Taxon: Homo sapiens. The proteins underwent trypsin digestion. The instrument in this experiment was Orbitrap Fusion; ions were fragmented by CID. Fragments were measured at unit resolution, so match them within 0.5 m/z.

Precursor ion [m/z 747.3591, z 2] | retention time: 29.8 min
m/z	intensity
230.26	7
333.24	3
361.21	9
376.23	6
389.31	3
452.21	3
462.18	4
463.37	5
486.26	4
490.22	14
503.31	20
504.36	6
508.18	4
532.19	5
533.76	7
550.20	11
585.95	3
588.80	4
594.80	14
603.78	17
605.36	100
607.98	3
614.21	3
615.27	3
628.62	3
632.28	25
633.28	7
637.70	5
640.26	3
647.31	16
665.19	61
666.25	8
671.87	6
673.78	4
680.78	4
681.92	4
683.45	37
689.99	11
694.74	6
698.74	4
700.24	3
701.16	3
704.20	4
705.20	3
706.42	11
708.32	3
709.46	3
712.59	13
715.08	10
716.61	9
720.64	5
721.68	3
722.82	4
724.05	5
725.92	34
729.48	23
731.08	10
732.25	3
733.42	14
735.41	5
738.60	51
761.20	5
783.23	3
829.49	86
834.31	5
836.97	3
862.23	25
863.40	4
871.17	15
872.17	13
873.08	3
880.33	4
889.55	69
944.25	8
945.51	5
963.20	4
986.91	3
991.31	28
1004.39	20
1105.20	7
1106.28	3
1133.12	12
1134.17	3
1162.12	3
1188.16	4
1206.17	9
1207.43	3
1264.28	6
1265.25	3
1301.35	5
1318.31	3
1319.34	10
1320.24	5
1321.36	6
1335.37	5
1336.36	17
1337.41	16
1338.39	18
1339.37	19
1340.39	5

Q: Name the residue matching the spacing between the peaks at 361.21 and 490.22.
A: With a residue mass of 129.04, glutamate (E) matches the gap of 129.01.

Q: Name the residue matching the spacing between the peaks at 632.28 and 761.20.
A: The distance between the peaks is 128.92, which fits the residue mass of glutamate (E), 129.04.

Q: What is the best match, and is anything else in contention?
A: [TMT6plex]-MEDQEENTLR
Certainty: 99%
Could also be: none close

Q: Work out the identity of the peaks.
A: 389.31 y3, 503.31 y4, 632.28 y5, 761.20 y6, 889.55 y7, 1004.39 y8, 361.21 b1, 490.22 b2, 605.36 b3, 733.42 b4, 862.23 b5, 991.31 b6, 1319.34 b9, 486.26 y4-17, 614.21 y5-18, 333.24 a1, 462.18 a2, 738.60 parent-18^2+, 504.36 y4 13C, 633.28 y5 13C, 863.40 b5 13C, 1320.24 b9 13C

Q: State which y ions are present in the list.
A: y3, y4, y5, y6, y7 and y8.

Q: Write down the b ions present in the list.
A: b1, b2, b3, b4, b5, b6 and b9.